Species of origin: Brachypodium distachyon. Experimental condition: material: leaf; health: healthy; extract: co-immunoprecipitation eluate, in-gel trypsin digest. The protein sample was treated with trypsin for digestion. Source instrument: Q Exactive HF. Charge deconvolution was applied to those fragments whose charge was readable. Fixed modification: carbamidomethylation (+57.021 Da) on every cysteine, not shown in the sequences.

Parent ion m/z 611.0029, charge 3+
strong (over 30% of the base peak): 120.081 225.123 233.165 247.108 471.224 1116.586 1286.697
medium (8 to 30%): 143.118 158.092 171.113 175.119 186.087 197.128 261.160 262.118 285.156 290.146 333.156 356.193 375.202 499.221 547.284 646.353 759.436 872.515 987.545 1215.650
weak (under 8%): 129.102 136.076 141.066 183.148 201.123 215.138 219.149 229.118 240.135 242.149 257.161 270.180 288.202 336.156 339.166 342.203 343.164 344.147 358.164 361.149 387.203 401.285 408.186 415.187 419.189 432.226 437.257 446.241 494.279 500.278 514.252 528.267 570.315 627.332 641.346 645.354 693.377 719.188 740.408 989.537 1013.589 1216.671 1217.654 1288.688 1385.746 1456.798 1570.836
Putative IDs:
1. LFNAVAVEDLIVKEDR | 0.99
Elemental formula: C82H135N21O26
Calculated mass: 1829.9887 Da
Mass error: -1.0 ppm
Cleavages seen: 14 of 15
From protein: Thiamine thiazole synthase, chloroplastic (LOC100841709, I1GTU4)
Neutral mass: 1829.987 Da
Fragment ions:
120.081,Imm-F
233.165,a2
1286.697,y11
1116.586,y9
646.353,y5
285.156,NAV internal
261.160,b2
987.545,y8
171.113,AV internal
175.119,y1
547.284,y4
186.087,NA internal
759.436,y6
143.118,AV-CO internal
356.193,NAVA internal
375.202,b3
1215.650,y10
158.092,y1-NH3
333.156,FNA internal
872.515,y7
262.118,FN internal
290.146,y2
446.241,b4
419.189,y3
693.377,y12++
242.149,AVA internal
1570.836,y14
1456.798,y13
270.180,VAV internal
344.147,VED internal
342.203,DLI internal
201.123,VE-CO internal
358.164,EDL internal
229.118,VE internal
432.226,FNAV internal
494.279,y8++